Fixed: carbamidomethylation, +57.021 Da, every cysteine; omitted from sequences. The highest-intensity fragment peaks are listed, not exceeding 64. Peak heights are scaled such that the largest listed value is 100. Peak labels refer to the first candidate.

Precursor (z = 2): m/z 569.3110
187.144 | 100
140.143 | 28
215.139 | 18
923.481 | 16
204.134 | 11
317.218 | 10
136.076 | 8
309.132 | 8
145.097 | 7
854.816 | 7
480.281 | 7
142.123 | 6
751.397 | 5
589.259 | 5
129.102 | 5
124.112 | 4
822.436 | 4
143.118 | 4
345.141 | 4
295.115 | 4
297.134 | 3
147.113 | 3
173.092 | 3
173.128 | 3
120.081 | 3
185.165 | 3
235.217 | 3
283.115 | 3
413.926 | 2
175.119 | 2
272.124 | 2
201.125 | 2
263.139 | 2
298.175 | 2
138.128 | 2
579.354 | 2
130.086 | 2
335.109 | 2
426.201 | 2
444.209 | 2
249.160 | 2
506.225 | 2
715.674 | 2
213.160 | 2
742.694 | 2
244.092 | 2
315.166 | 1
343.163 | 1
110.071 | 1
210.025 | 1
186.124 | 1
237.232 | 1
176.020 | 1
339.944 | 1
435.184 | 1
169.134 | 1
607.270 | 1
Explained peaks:
147.113  y1 +K
204.134  y2 +G
317.218  y3 +I
480.281  y4 +Y
579.354  y5 +V
751.397  y7 +GD
822.436  y8 +A
923.481  y9 +T
215.139  b2 +TI
129.102  y1-H2O
130.086  y1-NH3
186.124  y2-H2O
298.175  b3-H2O
187.144  a2
145.097  int. TA-CO
173.092  int. TA
244.092  int. AGD
263.139  int. VY
272.124  int. GDV
343.163  int. AGDV
345.141  int. TAGD
435.184  int. GDVY
136.076  imm(Y)
Assignment: TITAGDVYIGK
Assignment confidence: very strong
Monoisotopic mass: 1136.6077 Da; Precursor error: -0.3 ppm; Explained intensity: 65%; Measured neutral mass: 1136.607 Da; Residues the ladder does not order: T1-I2, G5-D6

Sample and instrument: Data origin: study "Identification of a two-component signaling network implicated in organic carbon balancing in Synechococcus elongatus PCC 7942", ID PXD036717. Species of origin: Synechococcus elongatus PCC 7942 = FACHB-805. Sample conditions: strain: PCC 7942; material: cells; genotype: sucrose export strain (CscB-SPS); extract: streptavidin-enriched biotinylated proteins; comparison: ManS-APEX2 bait versus parent strain without fusion. Proteins were proteolysed with trypsin. Analysis was carried out on Q Exactive. Fragments with a clear isotope pattern were recalculated as singly charged ions.